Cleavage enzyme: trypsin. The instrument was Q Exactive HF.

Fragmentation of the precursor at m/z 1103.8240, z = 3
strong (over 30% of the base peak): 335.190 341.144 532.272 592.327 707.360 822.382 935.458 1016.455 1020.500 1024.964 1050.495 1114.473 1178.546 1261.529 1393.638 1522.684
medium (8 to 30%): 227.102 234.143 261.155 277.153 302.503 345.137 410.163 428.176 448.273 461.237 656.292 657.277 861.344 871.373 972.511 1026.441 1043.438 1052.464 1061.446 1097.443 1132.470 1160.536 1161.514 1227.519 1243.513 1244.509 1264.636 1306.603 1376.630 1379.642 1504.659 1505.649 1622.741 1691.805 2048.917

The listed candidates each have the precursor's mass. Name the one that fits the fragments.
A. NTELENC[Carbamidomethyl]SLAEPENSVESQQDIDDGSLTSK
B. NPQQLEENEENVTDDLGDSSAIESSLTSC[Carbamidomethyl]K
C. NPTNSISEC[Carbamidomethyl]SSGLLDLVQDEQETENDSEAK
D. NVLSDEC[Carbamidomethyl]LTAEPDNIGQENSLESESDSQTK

A - NTELENC[Carbamidomethyl]SLAEPENSVESQQDIDDGSLTSK.

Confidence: very high
Fragment assignments:
m/z 227.102: int EP
m/z 234.143: y2
m/z 335.190: y3
m/z 341.144: int PEN
m/z 345.137: b3
m/z 428.176: int PENS
m/z 448.273: y4
m/z 592.327: y6
m/z 707.360: y7
m/z 822.382: y8
m/z 861.344: b7
m/z 935.458: y9
m/z 1016.455: y19-NH3++
m/z 1024.964: y19++
m/z 1043.438: b9-H2O
m/z 1050.495: y10
m/z 1061.446: b9
m/z 1114.473: b10-H2O
m/z 1160.536: y11-H2O
m/z 1161.514: y11-NH3
m/z 1178.546: y11
m/z 1243.513: b11-H2O
m/z 1244.509: b11-NH3
m/z 1261.529: b11
m/z 1306.603: y12
m/z 1393.638: y13
m/z 1504.659: y14-H2O
m/z 1505.649: y14-NH3
m/z 1522.684: y14
m/z 2048.917: y19